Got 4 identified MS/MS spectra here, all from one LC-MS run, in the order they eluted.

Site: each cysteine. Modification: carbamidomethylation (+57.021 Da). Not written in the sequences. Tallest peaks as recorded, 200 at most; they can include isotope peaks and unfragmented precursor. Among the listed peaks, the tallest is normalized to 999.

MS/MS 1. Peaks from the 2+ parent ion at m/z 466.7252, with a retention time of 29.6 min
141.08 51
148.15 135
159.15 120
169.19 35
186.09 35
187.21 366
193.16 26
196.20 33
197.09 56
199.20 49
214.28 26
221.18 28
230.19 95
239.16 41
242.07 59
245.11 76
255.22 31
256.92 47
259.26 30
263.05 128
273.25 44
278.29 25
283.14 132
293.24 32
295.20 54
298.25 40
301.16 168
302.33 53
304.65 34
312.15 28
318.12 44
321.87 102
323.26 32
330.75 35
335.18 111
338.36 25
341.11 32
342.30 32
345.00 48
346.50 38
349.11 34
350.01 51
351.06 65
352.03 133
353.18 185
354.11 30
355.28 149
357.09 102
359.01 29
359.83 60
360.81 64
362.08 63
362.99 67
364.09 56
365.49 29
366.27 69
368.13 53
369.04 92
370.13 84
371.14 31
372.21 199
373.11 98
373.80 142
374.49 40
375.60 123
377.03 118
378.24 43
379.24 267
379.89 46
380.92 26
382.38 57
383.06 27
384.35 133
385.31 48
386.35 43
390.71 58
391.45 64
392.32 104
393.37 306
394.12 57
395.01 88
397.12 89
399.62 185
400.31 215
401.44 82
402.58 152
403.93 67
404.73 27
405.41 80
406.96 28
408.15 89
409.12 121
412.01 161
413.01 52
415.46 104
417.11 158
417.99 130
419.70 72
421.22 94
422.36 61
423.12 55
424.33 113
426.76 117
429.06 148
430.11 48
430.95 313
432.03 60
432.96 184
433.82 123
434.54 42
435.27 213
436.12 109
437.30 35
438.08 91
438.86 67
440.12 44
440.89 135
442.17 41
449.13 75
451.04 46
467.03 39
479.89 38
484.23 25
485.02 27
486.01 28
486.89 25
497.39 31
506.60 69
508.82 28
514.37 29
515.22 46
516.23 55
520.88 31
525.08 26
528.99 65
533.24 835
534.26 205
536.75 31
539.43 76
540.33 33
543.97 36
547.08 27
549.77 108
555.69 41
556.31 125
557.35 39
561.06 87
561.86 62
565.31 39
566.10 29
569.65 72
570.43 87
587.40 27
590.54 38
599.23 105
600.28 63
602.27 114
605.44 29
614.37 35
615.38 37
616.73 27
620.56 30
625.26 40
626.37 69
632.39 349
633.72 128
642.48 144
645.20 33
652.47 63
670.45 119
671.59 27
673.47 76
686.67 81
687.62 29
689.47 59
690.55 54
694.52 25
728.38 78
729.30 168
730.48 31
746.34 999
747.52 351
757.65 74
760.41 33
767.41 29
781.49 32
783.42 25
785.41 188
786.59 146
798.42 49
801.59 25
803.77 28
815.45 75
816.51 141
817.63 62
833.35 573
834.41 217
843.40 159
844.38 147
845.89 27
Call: VSNVRNDE
Probability correct: 0.99
Mods: none
Fragment assignments:
148.15 → y1
263.05 → y2
377.03 → y3
533.24 → y4
632.39 → y5
746.34 → y6
373.80 → y6(2+)
833.35 → y7
187.21 → b2
301.16 → b3
400.31 → b4
556.31 → b5
670.45 → b6
785.41 → b7
393.37 → b7(2+)
729.30 → y6-NH3
283.14 → b3-H2O
767.41 → b7-H2O
159.15 → a2
401.44 → b4 13C
534.26 → y4 13C
557.35 → b5 13C
671.59 → b6 13C
730.48 → y6-NH3 13C
747.52 → y6 13C
834.41 → y7 13C

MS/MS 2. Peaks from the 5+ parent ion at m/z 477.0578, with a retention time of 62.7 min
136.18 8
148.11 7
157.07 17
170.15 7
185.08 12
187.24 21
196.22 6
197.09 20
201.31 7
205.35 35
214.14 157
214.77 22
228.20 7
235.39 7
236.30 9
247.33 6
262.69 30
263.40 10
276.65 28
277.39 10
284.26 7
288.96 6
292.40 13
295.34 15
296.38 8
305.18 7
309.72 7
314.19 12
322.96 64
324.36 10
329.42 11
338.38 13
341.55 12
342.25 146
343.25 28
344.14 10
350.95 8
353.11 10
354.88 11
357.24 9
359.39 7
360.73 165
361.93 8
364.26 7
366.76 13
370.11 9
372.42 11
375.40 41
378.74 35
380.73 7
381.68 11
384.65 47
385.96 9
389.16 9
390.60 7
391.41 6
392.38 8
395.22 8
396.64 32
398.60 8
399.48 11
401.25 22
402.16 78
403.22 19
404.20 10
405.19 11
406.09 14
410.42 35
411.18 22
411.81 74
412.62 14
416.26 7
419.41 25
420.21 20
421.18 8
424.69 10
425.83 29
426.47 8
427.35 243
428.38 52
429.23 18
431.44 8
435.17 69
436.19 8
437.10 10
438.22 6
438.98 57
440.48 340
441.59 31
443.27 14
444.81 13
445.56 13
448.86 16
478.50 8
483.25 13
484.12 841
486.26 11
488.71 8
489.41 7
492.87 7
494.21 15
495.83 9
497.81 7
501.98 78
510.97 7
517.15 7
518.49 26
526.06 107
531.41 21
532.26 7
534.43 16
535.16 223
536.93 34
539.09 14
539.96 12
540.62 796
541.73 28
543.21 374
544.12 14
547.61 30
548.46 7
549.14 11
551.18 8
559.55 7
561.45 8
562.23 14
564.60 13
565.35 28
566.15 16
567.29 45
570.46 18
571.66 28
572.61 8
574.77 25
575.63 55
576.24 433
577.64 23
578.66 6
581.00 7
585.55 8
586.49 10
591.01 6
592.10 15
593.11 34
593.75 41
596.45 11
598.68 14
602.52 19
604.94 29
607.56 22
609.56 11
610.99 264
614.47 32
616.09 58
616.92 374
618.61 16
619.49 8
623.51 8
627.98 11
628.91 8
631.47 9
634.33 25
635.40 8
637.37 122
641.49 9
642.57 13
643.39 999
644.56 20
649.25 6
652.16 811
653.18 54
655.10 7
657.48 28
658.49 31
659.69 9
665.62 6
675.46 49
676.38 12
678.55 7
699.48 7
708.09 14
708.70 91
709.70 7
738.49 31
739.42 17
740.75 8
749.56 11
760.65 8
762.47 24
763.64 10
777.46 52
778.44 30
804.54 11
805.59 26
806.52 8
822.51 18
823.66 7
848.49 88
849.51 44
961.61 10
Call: GRQIPGEKTTYAISGFVRSKGE
Probability correct: 0.99
Mods: none
Fragment assignments:
576.24 → y5
675.46 → y6
440.48 → y8(2+)
540.62 → y10(2+)
610.99 → y17(3+)
214.14 → b2
342.25 → b3
738.49 → b7
652.16 → b12(2+)
708.70 → b13(2+)
402.16 → y4-H2O
848.49 → b8-H2O
526.06 → b10-H2O(2+)
427.35 → a4
484.12 → b9(2+) or y9(2+)
535.16 → b10(2+) or b5-NH3
637.37 → y18-H2O(3+) or y18-NH3(3+)
403.22 → y4-H2O 13C
676.38 → y6 13C
739.42 → b7 13C

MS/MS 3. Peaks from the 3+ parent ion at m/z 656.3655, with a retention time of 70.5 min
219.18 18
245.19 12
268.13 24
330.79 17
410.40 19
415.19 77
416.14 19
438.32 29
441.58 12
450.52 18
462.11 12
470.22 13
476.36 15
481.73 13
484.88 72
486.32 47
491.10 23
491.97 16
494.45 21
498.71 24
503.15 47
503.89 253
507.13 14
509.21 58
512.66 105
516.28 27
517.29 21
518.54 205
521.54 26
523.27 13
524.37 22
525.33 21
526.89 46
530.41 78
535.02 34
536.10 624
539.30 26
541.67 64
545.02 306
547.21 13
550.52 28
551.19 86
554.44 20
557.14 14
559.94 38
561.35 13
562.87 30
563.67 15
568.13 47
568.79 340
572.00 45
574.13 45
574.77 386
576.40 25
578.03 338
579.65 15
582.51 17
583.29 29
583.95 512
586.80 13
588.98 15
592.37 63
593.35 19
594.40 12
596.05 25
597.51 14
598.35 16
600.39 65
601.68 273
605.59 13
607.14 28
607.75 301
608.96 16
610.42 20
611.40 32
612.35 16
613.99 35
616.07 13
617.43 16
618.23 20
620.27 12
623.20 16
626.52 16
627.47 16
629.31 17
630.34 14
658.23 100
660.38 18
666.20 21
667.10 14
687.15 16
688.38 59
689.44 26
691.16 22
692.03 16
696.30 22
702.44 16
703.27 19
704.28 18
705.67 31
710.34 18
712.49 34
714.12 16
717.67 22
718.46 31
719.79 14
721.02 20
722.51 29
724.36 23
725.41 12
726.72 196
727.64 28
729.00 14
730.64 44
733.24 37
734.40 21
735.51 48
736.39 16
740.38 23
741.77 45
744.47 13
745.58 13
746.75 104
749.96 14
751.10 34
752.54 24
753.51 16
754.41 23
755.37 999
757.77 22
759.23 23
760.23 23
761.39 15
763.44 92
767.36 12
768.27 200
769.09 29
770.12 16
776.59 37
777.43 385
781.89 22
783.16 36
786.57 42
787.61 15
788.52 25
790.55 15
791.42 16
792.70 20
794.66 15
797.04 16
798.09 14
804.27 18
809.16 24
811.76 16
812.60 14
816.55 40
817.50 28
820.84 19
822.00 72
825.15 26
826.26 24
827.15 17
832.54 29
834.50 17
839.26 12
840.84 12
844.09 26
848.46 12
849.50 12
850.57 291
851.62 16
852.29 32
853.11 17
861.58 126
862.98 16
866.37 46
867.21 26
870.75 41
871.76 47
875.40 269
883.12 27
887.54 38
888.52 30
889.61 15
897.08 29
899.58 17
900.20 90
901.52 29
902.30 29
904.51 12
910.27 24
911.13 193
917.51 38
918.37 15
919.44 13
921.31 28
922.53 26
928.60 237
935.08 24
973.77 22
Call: ARFSILQTQLRHTPVAE
Probability correct: 0.90
Mods: none
Fragment assignments:
415.19 → y4
516.28 → y5
917.51 → b8
726.72 → b12(2+)
777.43 → b13(2+)
518.54 → b13(3+)
875.40 → b15(2+)
583.95 → b15(3+)
607.75 → b16(3+)
861.58 → y15-H2O(2+)
416.14 → y4 13C
918.37 → b8 13C

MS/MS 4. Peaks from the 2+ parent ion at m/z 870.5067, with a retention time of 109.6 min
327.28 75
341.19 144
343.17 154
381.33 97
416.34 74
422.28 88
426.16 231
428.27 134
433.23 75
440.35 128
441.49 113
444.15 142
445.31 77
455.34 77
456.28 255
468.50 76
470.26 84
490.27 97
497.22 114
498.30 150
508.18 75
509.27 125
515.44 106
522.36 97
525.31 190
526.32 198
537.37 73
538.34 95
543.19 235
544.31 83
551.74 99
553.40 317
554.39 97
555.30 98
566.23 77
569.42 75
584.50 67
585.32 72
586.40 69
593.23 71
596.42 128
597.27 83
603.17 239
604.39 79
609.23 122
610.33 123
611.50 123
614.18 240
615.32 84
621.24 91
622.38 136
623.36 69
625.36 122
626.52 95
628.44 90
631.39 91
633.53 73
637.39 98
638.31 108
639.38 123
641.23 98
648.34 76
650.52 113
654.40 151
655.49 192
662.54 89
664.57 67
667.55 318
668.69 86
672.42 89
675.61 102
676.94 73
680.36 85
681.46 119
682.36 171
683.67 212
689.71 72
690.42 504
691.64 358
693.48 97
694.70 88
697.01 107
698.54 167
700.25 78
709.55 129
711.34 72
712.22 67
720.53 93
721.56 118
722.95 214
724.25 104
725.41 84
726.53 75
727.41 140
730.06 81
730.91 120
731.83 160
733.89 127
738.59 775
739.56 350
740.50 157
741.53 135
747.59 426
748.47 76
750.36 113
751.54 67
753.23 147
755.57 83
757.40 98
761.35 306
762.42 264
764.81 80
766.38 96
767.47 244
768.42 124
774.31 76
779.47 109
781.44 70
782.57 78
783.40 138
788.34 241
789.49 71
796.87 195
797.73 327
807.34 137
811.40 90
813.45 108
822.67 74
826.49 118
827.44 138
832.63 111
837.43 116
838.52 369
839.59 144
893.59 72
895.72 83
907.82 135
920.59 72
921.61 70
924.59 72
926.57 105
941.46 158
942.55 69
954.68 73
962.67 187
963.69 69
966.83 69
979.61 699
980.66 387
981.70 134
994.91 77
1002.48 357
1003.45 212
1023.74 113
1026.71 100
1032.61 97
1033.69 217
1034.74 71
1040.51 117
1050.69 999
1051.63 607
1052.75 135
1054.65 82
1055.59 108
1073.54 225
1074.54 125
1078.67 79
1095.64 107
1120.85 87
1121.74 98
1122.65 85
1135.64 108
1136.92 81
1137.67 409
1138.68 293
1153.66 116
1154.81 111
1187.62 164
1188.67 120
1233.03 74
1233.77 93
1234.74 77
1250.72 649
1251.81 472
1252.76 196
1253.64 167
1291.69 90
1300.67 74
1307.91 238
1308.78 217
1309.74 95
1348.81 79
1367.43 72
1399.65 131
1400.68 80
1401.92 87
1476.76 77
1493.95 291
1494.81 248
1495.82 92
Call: IVKVLNAQLASLGWVE
Probability correct: 0.99
Mods: none
Fragment assignments:
433.23 → y3
490.27 → y4
690.42 → y6
761.35 → y7
1002.48 → y9
1073.54 → y10
1187.62 → y11
1300.67 → y12
341.19 → b3
440.35 → b4
553.40 → b5
667.55 → b6
738.59 → b7
979.61 → b9
1050.69 → b10
1137.67 → b11
1250.72 → b12
1493.95 → b14
747.59 → b14(2+)
585.32 → y5-H2O
1055.59 → y10-H2O
422.28 → b4-H2O
650.52 → b6-NH3
720.53 → b7-H2O
721.56 → b7-NH3
1032.61 → b10-H2O
1233.77 → b12-NH3
1476.76 → b14-NH3
554.39 → b5 13C
668.69 → b6 13C
739.56 → b7 13C
980.66 → b9 13C
1003.45 → y9 13C
1051.63 → b10 13C
1074.54 → y10 13C
1138.68 → b11 13C
1188.67 → y11 13C
1234.74 → b12-NH3 13C
1251.81 → b12 13C
1494.81 → b14 13C

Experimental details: Source species: Schizosaccharomyces pombe OY26. The study compares proteases alternative to trypsin (elastase, AspN, GluC, chymotrypsin, proteinase K), alone or in sequential digestion with trypsin, for protein identification and sequence coverage in fission yeast whole cell lysates. The runs deposited here are replicate digests of one lysate with AspN or GluC. The sample: strain: oy26; material: whole cell lysate; extract: in-gel digest with GluC. Peptides were produced with Glu-C as the protease. Tandem mass spectra were obtained on LTQ Orbitrap Elite by means of CID fragmentation. Low-resolution MS/MS; allow 0.5 m/z on fragment masses.